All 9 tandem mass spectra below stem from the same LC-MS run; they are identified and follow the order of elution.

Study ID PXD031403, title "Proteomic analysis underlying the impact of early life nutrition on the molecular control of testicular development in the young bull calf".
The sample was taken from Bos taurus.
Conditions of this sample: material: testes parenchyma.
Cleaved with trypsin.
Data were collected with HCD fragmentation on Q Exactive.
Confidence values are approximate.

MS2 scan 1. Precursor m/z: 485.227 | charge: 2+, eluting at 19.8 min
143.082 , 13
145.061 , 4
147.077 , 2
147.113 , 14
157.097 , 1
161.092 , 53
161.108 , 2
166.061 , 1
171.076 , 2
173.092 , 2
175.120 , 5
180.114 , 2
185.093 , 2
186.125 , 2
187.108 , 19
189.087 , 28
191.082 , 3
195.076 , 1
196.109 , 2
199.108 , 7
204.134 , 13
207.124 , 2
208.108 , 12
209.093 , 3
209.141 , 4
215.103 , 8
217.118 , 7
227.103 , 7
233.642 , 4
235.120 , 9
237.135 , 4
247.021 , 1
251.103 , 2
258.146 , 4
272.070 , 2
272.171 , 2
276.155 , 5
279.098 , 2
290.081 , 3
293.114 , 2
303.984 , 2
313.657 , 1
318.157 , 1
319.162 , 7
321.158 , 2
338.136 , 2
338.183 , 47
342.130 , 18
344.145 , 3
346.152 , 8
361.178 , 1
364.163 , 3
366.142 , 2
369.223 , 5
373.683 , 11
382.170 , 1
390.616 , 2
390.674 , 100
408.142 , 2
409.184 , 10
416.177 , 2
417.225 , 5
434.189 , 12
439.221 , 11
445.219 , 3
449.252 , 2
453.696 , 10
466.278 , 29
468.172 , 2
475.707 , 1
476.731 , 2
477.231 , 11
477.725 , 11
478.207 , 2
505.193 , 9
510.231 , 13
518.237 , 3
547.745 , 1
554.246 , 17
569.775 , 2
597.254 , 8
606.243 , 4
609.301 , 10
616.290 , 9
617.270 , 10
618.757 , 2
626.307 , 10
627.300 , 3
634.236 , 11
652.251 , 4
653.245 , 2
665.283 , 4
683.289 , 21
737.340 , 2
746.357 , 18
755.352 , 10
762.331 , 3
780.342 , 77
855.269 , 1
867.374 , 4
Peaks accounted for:
- y1+ +R, 175.120
- y2+ +P, 272.171
- y3+ +P, 369.223
- y4+ +P, 466.278
- y4++, 233.642
- y5+ +C[Carbamidomethyl], 626.307
- y5++, 313.657
- y6+ +E, 755.352
- b2+ +DV, 215.103
- b3+ +E, 344.145
- y4-NH3+, 449.252
- y6-H2O+, 737.340
- a2+, 187.108
Shortlist:
1) DVEC[Carbamidomethyl]PPPR [90%]
Bond coverage: 6 of 7; Observed mass: 968.439 Da; Order not fixed by the main ion series: D1-V2
Probably co-isolated: TSPEDYEK (2+), giving y1+ 147.113, b2+ 189.087, y2+ 276.155, y3+ 439.221, y4+ 554.246, y5+ 683.289, y6+ 780.342, y7+ 867.374

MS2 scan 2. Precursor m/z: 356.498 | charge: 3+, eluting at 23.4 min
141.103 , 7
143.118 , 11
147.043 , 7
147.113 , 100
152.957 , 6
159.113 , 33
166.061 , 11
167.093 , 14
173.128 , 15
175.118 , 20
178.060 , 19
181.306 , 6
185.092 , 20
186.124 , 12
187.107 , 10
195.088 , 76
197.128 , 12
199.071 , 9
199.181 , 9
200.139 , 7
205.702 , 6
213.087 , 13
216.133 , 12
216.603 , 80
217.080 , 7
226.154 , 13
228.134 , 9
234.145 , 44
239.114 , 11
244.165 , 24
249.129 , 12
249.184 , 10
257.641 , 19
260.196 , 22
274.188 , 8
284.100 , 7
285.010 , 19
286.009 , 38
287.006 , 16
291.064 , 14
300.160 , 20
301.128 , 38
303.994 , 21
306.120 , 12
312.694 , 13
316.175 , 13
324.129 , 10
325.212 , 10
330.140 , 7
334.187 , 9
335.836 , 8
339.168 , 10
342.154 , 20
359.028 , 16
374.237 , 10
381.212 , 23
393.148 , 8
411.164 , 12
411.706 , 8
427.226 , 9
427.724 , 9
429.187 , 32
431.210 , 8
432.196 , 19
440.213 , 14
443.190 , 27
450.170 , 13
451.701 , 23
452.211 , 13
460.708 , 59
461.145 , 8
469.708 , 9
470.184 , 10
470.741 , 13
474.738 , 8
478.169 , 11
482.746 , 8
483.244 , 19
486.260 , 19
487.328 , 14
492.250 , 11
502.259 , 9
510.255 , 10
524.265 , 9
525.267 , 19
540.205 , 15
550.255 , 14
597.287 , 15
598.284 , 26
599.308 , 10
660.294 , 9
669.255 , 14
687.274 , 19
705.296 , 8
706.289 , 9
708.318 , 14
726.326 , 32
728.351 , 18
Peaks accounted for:
- y1+ +K, 147.113
- y2+ +S, 234.145
- y3+ +F, 381.212
- y4+ +E, 510.255
- y5+ +S, 597.287
- y6+ +E, 726.326
- y7++ +H, 432.196
- y8++ +G, 460.708
- b3+ +FGH, 342.154
- b6+ +ESE, 687.274
- y2-H2O+, 216.133
- y4-H2O+, 492.250
- y6-H2O+, 708.318
- y8-H2O++, 451.701
- b6-H2O+, 669.255
- internal-GHE-H2O, 306.120
- internal-GHE, 324.129
- internal-GHES, 411.164
Shortlist:
1) FGHESEFSK [99%]
Bond coverage: 8 of 8; Protein's organism: Bos taurus; Observed mass: 1066.472 Da; Order not fixed by the main ion series: none

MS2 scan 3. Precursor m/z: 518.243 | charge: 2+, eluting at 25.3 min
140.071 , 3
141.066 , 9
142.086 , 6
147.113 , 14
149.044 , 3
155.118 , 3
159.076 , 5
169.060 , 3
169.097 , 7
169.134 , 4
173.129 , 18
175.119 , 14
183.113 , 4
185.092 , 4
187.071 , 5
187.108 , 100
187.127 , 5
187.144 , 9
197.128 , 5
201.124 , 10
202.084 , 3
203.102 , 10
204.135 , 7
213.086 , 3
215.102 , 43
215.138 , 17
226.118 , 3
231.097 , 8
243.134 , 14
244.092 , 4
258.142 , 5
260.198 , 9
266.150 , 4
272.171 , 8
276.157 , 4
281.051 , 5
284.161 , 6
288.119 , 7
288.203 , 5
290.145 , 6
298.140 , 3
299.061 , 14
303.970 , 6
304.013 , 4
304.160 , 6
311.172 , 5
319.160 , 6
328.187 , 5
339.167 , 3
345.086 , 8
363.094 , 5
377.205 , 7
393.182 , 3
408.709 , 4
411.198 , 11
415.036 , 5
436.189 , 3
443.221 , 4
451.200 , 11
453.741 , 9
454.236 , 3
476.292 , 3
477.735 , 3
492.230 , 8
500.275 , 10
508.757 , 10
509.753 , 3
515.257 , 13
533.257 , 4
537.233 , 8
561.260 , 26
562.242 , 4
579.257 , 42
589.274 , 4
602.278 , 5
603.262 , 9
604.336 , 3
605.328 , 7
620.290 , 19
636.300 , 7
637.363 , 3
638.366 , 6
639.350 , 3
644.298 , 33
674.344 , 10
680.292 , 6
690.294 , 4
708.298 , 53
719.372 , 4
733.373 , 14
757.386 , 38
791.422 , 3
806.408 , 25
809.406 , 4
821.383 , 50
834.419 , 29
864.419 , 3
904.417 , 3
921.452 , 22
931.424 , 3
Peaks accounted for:
- y1+ +R, 175.119
- y2+ +E, 304.160
- y3+ +M[Oxidation], 451.200
- y4+ +Q, 579.257
- y5+ +E, 708.298
- y6+ +L, 821.383
- y6++, 411.198
- b2+ +DV, 215.102
- b3+ +L, 328.187
- y4-CH4SO+, 515.257
- y5-CH4SO+, 644.298
- y5-H2O+, 690.294
- y6-CH4SO+, 757.386
- a2+, 187.108
Shortlist:
1) DVLEQM[Oxidation]ER [99%]
Bond coverage: 6 of 7; Protein's organism: Bos taurus; Observed mass: 1034.471 Da; Order not fixed by the main ion series: D1-V2
Probably co-isolated: LSTLQDTEK (2+), giving y1+ 147.113, b2+ 201.124, y2+ 276.157, y3+ 377.205, y4+ 492.230, y5+ 620.290, y6+ 733.373, y7+ 834.419, y8+ 921.452

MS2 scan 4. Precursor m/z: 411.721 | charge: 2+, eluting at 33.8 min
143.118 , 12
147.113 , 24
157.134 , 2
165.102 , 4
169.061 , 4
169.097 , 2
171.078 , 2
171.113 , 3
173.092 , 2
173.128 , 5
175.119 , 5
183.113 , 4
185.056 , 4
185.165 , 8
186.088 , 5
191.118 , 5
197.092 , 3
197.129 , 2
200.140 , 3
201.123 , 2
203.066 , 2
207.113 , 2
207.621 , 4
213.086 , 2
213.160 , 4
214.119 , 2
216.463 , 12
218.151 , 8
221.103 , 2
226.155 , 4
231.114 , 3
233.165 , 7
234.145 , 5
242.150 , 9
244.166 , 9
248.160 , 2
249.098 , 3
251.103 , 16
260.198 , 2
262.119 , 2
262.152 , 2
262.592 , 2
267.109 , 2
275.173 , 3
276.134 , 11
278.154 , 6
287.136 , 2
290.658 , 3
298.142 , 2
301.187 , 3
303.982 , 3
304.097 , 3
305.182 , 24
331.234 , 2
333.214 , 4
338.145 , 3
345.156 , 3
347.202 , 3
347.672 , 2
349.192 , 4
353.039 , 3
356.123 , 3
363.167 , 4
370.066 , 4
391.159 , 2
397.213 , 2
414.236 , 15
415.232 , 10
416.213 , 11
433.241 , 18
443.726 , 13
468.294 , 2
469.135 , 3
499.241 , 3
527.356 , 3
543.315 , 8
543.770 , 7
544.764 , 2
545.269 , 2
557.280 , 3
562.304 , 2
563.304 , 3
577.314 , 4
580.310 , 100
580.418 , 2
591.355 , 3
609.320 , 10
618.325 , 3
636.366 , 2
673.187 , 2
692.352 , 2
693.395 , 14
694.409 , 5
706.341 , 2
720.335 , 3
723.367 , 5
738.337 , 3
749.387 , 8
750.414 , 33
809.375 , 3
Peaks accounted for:
- y1+ +K, 147.113
- y2+ +S, 234.145
- y3+ +V, 333.214
- y5+ +FE, 609.320
- y6+ +N, 723.367
- b2+ +VN, 214.119
- y6-NH3+, 706.341
- b2-NH3+, 197.092
Shortlist:
1) VNFEVSK [90%]
Bond coverage: 5 of 6; Protein's organism: Bos taurus; Observed mass: 821.427 Da; Order not fixed by the main ion series: F3-E4

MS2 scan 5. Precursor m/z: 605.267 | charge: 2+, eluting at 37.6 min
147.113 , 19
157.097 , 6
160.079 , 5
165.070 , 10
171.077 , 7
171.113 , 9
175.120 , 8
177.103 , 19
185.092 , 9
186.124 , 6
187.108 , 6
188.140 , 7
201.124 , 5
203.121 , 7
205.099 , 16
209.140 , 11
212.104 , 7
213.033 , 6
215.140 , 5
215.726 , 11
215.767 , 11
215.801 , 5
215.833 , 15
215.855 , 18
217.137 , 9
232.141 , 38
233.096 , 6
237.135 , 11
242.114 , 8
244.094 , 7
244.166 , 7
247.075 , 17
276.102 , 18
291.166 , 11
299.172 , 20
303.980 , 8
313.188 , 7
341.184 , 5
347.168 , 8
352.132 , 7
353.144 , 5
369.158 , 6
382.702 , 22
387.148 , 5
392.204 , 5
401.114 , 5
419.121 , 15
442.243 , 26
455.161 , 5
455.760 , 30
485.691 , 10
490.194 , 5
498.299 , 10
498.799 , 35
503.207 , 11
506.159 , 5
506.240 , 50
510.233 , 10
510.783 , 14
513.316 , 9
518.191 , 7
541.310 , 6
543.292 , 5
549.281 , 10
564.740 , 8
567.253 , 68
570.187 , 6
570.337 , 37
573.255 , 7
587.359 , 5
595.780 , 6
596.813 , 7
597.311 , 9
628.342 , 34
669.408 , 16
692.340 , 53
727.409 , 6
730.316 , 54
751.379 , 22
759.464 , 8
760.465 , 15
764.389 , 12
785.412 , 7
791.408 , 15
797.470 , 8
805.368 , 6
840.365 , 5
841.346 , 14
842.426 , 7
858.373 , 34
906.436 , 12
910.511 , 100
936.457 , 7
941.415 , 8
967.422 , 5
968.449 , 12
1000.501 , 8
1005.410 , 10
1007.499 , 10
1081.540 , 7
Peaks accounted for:
- y1+ +R, 175.120
- y4+ +PSM[Oxidation], 506.240
- y6+ +SV, 692.340
- y7+ +V, 791.408
- y8+ +D, 906.436
- b4+, 419.121
- b5+ +V, 518.191
- y4-CH4SO+, 442.243
- y5-CH4SO+, 541.310
- y6-CH4SO+, 628.342
- y7-CH4SO+, 727.409
- y9-H2O++, 510.233
- b4-H2O+, 401.114
- a3+, 276.102
- a5+, 490.194
Shortlist:
1) GDMDVSVPSM[Oxidation]R [90%]
Bond coverage: 5 of 10; Protein's organism: Bos taurus; Observed mass: 1208.519 Da; Order not fixed by the main ion series: G1-M3, S6-V7, P8-M10
Probably co-isolated: GFM[Oxidation]QYGYDGR (2+), giving b2+ 205.099, y2+ 232.141, y3+ 347.168, b3+ 352.132, y5+ 567.253, y6+ 730.316, y7+ 858.373, y8+ 1005.410

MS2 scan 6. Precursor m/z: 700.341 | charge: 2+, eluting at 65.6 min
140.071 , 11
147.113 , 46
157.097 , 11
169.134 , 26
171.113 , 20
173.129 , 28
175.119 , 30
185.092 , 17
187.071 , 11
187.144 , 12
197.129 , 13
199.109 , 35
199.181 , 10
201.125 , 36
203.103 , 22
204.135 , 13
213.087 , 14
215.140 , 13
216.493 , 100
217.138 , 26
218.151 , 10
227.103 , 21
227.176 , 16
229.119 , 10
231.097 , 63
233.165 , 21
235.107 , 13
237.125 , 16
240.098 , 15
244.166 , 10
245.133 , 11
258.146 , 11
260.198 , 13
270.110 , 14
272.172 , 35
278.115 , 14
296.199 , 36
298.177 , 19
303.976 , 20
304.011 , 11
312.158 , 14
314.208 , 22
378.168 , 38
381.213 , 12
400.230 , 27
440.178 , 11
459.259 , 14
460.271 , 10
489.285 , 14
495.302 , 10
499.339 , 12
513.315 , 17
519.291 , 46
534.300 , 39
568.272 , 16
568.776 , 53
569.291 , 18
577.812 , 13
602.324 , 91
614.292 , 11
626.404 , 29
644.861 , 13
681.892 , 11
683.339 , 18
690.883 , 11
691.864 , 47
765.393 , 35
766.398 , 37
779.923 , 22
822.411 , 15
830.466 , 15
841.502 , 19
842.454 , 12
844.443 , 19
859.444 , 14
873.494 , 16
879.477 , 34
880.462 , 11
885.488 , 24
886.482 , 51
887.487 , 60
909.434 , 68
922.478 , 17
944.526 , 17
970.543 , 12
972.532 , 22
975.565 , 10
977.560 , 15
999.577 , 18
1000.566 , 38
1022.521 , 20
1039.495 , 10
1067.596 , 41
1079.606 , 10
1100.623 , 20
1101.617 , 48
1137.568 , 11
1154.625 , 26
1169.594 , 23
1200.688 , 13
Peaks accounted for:
- y1+ +K, 147.113
- y4+ +PFQ, 519.291
- y7+ +STD, 822.411
- y8+ +S, 909.434
- y9+ +I, 1022.521
- y10+ +F, 1169.594
- b2+ +TE, 231.097
- b3+ +F, 378.168
- y2-NH3+, 258.146
- b2-H2O+, 213.087
- a2+, 203.103
Shortlist:
1) TEFISSTDPFQK [99%]
Bond coverage: 6 of 11; Protein's organism: Bos taurus; Observed mass: 1398.667 Da; Order not fixed by the main ion series: T1-E2, S6-D8, P9-Q11

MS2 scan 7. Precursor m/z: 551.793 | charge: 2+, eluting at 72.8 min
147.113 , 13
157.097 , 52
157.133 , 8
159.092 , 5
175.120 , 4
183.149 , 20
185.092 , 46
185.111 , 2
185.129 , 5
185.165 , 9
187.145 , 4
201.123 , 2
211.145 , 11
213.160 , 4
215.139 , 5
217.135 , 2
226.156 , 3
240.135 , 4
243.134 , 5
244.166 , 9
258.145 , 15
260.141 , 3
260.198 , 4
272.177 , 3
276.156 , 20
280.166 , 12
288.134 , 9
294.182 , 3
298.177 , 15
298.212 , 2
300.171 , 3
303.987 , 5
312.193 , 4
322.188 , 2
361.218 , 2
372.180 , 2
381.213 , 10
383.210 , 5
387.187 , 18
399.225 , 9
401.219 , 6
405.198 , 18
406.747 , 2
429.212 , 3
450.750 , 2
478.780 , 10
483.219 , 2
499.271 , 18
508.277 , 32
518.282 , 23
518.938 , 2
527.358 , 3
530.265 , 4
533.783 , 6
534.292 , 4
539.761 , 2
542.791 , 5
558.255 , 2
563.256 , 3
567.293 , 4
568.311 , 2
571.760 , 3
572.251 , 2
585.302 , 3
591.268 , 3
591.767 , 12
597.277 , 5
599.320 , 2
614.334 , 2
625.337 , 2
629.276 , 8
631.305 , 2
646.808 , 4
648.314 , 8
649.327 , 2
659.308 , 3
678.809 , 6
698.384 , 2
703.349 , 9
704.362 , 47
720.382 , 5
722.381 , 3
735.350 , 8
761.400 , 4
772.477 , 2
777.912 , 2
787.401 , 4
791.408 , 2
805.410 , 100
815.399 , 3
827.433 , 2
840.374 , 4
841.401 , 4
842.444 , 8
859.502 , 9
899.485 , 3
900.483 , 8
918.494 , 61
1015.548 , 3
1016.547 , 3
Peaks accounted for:
- y1+ +K, 147.113
- y2+ +E, 276.156
- y3+ +E, 405.198
- y4+ +I, 518.282
- y5+ +W, 704.362
- y6+ +T, 805.410
- y7+ +L, 918.494
- y8+ +P, 1015.548
- y8++, 508.277
- b2+ +SP, 185.092
- b3+ +L, 298.177
- b4+ +T, 399.225
- b5+ +W, 585.302
- b6+ +I, 698.384
- b7+ +E, 827.433
- y2-H2O+, 258.145
- y3-H2O+, 387.187
- y6-H2O+, 787.401
- y7-H2O+, 900.483
- y7-H2O++, 450.750
- y8-H2O++, 499.271
- b3-H2O+, 280.166
- b4-H2O+, 381.213
- b5-H2O+, 567.293
- a2+, 157.097
- parent-H2O++, 542.791
- internal-PL-CO, 183.149
- internal-LT-CO, 187.145
- internal-PL, 211.145
- internal-LT, 215.139
- internal-IE, 243.134
- internal-TW-CO, 260.141
- internal-WI-CO, 272.177
- internal-TW, 288.134
- internal-PLT-H2O, 294.182
- internal-WI, 300.171
- internal-PLT, 312.193
- internal-IEE, 372.180
- internal-LTW-H2O, 383.210
- internal-LTW, 401.219
- internal-WIE, 429.212
- internal-TWIE, 530.265
- internal-WIEE, 558.255
- immonium W, 159.092
- y8+ isotope, 1016.547
Shortlist:
1) SPLTWIEEK [99%]
Bond coverage: 8 of 8; Protein's organism: Bos taurus; Observed mass: 1101.571 Da; Order not fixed by the main ion series: none

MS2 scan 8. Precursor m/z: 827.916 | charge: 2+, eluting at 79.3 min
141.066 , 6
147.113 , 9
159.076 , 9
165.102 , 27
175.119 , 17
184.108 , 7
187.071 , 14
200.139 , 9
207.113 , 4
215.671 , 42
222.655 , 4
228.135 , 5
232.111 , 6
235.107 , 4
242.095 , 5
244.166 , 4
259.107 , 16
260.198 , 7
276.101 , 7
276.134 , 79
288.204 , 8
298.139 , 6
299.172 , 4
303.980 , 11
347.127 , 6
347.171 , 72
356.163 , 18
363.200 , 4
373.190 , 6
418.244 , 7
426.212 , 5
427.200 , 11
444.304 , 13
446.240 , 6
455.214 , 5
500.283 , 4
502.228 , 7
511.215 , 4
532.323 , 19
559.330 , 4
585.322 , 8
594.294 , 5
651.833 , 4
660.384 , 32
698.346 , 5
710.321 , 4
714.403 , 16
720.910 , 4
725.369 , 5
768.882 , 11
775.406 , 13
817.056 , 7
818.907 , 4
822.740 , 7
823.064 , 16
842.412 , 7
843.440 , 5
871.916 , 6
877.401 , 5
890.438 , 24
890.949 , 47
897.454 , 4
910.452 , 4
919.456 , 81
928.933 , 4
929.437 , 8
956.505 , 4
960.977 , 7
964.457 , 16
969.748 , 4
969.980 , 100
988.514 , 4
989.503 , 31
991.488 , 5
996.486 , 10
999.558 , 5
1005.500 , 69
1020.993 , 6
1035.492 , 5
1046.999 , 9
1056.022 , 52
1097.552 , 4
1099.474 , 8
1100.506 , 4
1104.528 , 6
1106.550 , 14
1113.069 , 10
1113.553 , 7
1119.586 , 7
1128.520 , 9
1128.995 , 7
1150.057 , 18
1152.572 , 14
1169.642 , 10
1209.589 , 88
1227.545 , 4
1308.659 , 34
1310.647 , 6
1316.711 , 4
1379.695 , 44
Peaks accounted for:
- y1+ +R, 175.119
- y2+ +I, 288.204
- y4+ +PF, 532.323
- y5+ +Q, 660.384
- y6+ +D, 775.406
- y7+ +D, 890.438
- y8+ +V, 989.503
- y9+ +Y, 1152.572
- y10+ +G, 1209.589
- y11+ +V, 1308.659
- y12+ +A, 1379.695
- b2+ +FQ, 276.134
- b3+ +A, 347.171
- b4+ +V, 446.240
- y3-NH3+, 418.244
- b2-NH3+, 259.107
- parent-H2O++, 818.907
- internal-AVG, 228.135
- internal-QAV, 299.172
Shortlist:
1) FQAVGYVDDQPFIR [99%]
Bond coverage: 11 of 13; Protein's organism: Bos taurus; Observed mass: 1653.817 Da; Order not fixed by the main ion series: F1-Q2, P11-F12
Probably co-isolated: QMIAIADENQNHYLEPEEVLK (3+), giving y1+ 147.113, y2+ 260.198, b3+ 373.190, y6+ 714.403, y7+ 843.440, y9+ 1119.586

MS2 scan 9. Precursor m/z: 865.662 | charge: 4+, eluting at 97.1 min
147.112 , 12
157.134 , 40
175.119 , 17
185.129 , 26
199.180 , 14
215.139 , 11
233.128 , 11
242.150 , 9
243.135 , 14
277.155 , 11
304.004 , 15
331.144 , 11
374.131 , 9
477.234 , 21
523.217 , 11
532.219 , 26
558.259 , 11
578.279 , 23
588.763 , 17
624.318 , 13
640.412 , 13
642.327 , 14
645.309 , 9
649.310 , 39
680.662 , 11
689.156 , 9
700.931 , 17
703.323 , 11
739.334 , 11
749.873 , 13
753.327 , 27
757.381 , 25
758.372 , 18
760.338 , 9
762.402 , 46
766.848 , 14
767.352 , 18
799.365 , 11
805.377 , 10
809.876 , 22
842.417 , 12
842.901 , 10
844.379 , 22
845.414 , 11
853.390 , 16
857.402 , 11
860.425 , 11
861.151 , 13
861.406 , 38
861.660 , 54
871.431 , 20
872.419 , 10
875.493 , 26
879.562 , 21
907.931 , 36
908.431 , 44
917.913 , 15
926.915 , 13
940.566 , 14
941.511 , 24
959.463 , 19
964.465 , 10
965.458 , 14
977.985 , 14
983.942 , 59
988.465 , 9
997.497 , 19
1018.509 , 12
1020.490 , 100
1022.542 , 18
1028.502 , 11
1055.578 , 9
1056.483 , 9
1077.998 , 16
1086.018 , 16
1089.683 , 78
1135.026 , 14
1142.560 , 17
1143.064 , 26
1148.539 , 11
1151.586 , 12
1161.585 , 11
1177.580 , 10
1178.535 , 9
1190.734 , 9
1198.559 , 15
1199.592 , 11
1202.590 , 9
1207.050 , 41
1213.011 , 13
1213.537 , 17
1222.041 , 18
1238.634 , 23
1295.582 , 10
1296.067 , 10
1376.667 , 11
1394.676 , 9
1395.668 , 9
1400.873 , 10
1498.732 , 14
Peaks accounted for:
- y1+ +R, 175.119
- y6+, 757.381
- y9+ +GLK, 1055.578
- y15++, 907.931
- y16++ +I, 964.465
- y17++ +Q, 1028.502
- y18++ +D, 1086.018
- y19++ +I, 1142.560
- y21+++ +HI, 845.414
- b9++, 532.219
- b10++ +I, 588.763
- b11++ +I, 645.309
- b13++ +DQ, 766.848
- y5-H2O+, 642.327
- y13-NH3++, 805.377
- b9-H2O++, 523.217
- b15-H2O++, 842.901
- parent-H2O++++, 861.151
- parent-NH3++++, 861.406
- b13++ isotope, 767.352
- parent-NH3++++ isotope, 861.660
- y15++ isotope, 908.431
- y19++ isotope, 1143.064
Shortlist:
1) EGSSHNWQHIIDQIGMFC[Carbamidomethyl]YTGLKPEQVER [90%]
Bond coverage: 10 of 28; Protein's organism: Bos taurus; Observed mass: 3458.619 Da; Order not fixed by the main ion series: E1-Q8, G15-T20, G21-K23, P24-E28